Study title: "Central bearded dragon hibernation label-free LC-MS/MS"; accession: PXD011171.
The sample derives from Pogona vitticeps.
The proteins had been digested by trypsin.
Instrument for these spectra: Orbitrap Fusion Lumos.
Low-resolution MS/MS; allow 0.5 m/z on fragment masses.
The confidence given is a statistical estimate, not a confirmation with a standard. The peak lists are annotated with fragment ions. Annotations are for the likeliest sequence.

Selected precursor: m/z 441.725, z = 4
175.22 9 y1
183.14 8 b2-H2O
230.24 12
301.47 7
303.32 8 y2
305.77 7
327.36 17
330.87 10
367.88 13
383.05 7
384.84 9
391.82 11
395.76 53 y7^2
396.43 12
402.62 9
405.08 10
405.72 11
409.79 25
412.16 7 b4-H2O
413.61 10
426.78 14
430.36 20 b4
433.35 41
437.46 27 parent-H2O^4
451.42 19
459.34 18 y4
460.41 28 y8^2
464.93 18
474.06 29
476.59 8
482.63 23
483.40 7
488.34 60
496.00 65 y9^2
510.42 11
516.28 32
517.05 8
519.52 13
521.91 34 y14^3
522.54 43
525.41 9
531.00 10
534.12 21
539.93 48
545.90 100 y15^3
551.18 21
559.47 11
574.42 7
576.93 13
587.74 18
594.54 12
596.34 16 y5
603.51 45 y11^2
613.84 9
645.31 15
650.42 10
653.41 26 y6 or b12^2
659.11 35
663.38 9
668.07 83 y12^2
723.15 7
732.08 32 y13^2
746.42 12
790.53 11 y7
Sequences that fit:
- [Acetyl]-SATKESQAEHGHGVKR | 99%
Elemental formula: C72H118N26O26; Calculated mass: 1762.8711 Da; Cleavages seen: 12 of 15; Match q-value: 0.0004; Source protein: Small acidic protein (C1H11orf58, A0ABM5F8S6); Observed mass: 1762.871 Da; Order not shown by the fragments: S6-Q7, H10-G11, G13-V14